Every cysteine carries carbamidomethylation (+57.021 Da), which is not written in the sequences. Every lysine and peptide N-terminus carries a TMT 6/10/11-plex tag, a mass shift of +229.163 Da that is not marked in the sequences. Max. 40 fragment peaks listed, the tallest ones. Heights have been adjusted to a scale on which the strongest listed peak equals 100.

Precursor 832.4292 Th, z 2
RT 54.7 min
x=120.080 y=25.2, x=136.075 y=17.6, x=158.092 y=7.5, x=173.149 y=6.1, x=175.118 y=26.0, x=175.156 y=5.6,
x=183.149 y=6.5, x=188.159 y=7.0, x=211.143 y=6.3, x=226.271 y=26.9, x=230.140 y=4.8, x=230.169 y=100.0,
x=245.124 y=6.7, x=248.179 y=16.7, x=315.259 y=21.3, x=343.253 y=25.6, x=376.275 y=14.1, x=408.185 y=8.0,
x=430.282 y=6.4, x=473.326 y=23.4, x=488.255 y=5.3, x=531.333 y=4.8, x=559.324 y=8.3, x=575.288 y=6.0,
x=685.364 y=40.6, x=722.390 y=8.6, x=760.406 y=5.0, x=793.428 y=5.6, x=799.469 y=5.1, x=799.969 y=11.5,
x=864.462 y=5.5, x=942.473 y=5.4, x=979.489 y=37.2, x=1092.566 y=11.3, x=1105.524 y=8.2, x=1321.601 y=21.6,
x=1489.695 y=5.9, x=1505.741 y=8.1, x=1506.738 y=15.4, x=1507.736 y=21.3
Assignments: imm(F) at 120.080, imm(Y) at 136.075, y1-NH3 at 158.092, y1 at 175.118, intact tag at 230.169, y2-NH3 at 245.124, a1 at 315.259, b1 at 343.253, y3-NH3 at 408.185, b2 at 430.282, a3 at 531.333, b3 at 559.324, y5 at 685.364, b4 at 722.390, b5 at 793.428, b6 at 864.462, y8 at 942.473, b7 at 979.489, b8 at 1092.566, y9 at 1105.524, y11 at 1321.601
Possible identities:
1. ISEYAADIFYSR (0.99)
Modified residues: only the fixed ones
Elemental formula: C74[13C]4H115N16[15N]O23
Precursor mass error: -1.1 ppm
Bond coverage: 9 of 11
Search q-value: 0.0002
Protein match: Ubiquitin carboxyl-terminal hydrolase 48 (USP48, Q86UV5)
Position in protein: 530-541
Protein's organism: Homo sapiens
Neutral mass: 1662.844 Da
Order taken from the database: F9-S11

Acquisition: Organism: Homo sapiens. Sample conditions: strain: SaOS-2; material: osteosarcoma cells; tmt mix: MST4 overexpression and empty vector control, three replicates each. Proteins were cut into peptides with trypsin. Spectra were recorded on Orbitrap Fusion using HCD fragmentation.